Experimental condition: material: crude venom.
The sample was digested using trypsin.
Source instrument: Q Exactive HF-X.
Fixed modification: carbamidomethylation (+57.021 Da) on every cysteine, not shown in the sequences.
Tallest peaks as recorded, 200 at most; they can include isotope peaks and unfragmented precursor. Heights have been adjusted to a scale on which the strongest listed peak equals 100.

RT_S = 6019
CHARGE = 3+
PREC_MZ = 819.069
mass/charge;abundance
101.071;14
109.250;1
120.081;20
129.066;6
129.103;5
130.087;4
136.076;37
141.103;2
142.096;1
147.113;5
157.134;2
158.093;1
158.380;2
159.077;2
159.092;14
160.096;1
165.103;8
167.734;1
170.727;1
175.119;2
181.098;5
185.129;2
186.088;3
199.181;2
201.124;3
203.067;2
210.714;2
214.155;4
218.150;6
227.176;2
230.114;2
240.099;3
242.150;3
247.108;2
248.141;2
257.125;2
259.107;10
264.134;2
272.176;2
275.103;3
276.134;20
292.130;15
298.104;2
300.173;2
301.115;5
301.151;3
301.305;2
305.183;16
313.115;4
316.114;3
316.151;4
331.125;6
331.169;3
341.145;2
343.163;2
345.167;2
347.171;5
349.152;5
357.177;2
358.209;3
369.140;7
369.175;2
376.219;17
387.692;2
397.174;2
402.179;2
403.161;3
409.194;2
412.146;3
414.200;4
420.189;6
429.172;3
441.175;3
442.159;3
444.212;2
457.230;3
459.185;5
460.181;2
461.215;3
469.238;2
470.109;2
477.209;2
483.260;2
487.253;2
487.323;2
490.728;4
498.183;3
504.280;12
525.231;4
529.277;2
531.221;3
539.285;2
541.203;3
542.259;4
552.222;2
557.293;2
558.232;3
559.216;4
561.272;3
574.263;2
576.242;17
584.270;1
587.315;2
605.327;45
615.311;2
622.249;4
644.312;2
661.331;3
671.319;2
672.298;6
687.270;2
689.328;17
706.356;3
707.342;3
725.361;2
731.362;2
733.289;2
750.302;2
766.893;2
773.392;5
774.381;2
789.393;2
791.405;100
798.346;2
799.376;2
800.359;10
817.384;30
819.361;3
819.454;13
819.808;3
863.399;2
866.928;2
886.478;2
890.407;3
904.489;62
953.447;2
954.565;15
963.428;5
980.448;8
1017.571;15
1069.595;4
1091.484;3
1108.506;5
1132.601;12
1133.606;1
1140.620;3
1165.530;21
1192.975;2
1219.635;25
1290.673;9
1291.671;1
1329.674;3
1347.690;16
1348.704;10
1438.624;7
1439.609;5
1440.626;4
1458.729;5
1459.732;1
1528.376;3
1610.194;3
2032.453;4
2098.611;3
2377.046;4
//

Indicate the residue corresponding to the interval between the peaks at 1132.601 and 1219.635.
Gap: 87.034 | Match: serine (S) | Residue mass: 87.032

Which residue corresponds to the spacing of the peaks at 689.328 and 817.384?
The gap comes to 128.056. The residue that fits is glutamine (Q), residue mass 128.059.

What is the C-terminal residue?
K, lysine.

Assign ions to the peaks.
immonium Q = 101.071, immonium F = 120.081, internal GA = 129.066, y1-H2O = 129.103, y1-NH3 = 130.087, immonium Y = 136.076, y1 = 147.113, internal AN-CO = 158.093, internal AS = 159.077, immonium W = 159.092, immonium W M+1 = 160.096, internal AN = 186.088, internal IL-CO = 199.181, y2-NH3 = 201.124, internal SD = 203.067, internal IQ-CO = 214.155, y2 = 218.150, internal IL = 227.176, internal TQ = 230.114, internal IQ = 242.150, a2 = 248.141, internal QGA = 257.125, b2-NH3 = 259.107, internal QY-CO = 264.134, internal LW-CO = 272.176, b2 = 276.134, internal QY = 292.130, internal LW = 300.173, internal AND = 301.115, internal TQA = 301.151, y3 = 305.183, internal SDI = 316.151, internal GASD = 331.125, internal NDI = 343.163, b3 = 347.171, internal YQG = 349.152, internal DIQ = 357.177, y4-H2O = 358.209, y4 = 376.219, y7-NH3++ = 387.692, internal ANDI = 414.200, internal QYQ = 420.189, internal QAND = 429.172, b4 = 461.215, internal QYQG = 477.209, y5-NH3 = 487.253, y5 = 504.280, internal LWTQ = 529.277, b5-H2O = 558.232, b5-NH3 = 559.216, b5 = 576.242, y6-H2O = 587.315, y6 = 605.327, a6 = 661.331, b6-H2O = 671.319, b6-NH3 = 672.298, b6 = 689.328, y7-H2O = 773.392, y7-NH3 = 774.381, a7 = 789.393, y7 = 791.405, b7-H2O = 799.376, b7-NH3 = 800.359, b7 = 817.384, y8-H2O = 886.478, y8 = 904.489, b8-NH3 = 963.428, b8 = 980.448, y9 = 1017.571, b9-NH3 = 1091.484, b9 = 1108.506, y10 = 1132.601, y10 M+1 = 1133.606, b10 = 1165.530, y11 = 1219.635, y12 = 1290.673, y12 M+1 = 1291.671, y13-H2O = 1329.674, y13 = 1347.690, y13 M+1 = 1348.704, b13 = 1438.624, y14-NH3 = 1458.729, y14-NH3 M+1 = 1459.732

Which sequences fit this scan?
FQANDIQYQGASDILWTQASAK [99%]